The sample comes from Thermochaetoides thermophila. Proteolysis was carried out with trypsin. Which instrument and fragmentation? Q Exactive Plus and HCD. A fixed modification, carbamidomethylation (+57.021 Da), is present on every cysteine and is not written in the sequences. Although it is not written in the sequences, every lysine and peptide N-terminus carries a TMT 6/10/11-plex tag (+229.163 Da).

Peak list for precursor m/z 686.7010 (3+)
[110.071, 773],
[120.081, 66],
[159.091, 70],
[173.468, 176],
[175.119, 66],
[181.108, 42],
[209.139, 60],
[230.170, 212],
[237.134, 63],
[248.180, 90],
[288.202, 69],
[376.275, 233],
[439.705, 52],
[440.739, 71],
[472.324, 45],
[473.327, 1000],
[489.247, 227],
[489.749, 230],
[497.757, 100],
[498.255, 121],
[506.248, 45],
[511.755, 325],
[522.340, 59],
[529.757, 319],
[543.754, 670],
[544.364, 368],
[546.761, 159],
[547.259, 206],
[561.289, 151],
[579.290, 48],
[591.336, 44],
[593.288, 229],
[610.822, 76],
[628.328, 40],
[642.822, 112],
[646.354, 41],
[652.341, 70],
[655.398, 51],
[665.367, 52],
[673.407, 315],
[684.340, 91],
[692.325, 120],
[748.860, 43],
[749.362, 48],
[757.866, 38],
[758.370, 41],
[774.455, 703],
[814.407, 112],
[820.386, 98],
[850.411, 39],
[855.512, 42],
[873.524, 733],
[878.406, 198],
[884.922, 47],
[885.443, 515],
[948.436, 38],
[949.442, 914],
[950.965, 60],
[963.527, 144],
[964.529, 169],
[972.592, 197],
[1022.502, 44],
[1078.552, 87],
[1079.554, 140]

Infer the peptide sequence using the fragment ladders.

The precursor ion at m/z 686.7010 carries charge 3+, so its neutral mass is 2057.081 Da.

y series, C-terminal end first, starting from the mass of water plus a proton (19.018):
y1 376.275: +357.257 = K(+229.16)
y2 473.327: +97.052 = P
y3 544.364: +71.037 = A
y4 673.407: +129.043 = E
y5 774.455: +101.048 = T
y6 873.524: +99.069 = V
y7 972.592: +99.068 = V
The last y ion falls 1085.50 short of MH+, which corresponds to unidentified residues

b series, N-terminal end first, starting from the mass of a proton (1.007):
b2 506.248: +505.241 = possibly E + M(+15.99), after taking off the terminal +229.16 (order not shown)
b3 692.325: +186.077 = W
b4 878.406: +186.081 = W
b5 949.442: +71.036 = A

Given the precursor mass, the b ion at 949.442 and the y ion at 972.592 break bonds that are 137.06 apart: H

The steps fix <gap 505.241>WWAHVVTEAPK, where a mass stands for residues that they leave open.

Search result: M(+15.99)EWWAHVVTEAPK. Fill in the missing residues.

(+229.16)-M(+15.99)E accounts for the 505.241 gap (calc. 505.241).
The whole peptide comes to 2057.081 Da, against 2057.081 measured.

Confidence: 99%
Fragment annotation: 376.28 = y1 +K, 473.33 = y2 +P, 544.36 = y3 +A, 673.41 = y4 +E, 774.46 = y5 +T, 873.52 = y6 +V, 972.59 = y7 +V, 506.25 = b2 +M(+15.99)E, 692.33 = b3 +W, 878.41 = b4 +W, 949.44 = b5 +A, 543.75 = b6^2+ +H, 593.29 = b7^2+ +V, 642.82 = b8^2+ +V, 757.87 = b10^2+ +TE, 655.40 = y4-18, 855.51 = y6-18, 628.33 = b3-64, 814.41 = b4-64, 885.44 = b5-64, 1022.50 = b6-64, 684.34 = b9-18^2+, 748.86 = b10-18^2+, 850.41 = a4, 665.37 = prec-64^3+, 209.14 = HV-28 internal, 237.13 = HV internal, 110.07 = Imm-H, 159.09 = Imm-W, 230.17 = tag ion, 749.36 = b10-18^2+ iso1, 758.37 = b10^2+ iso1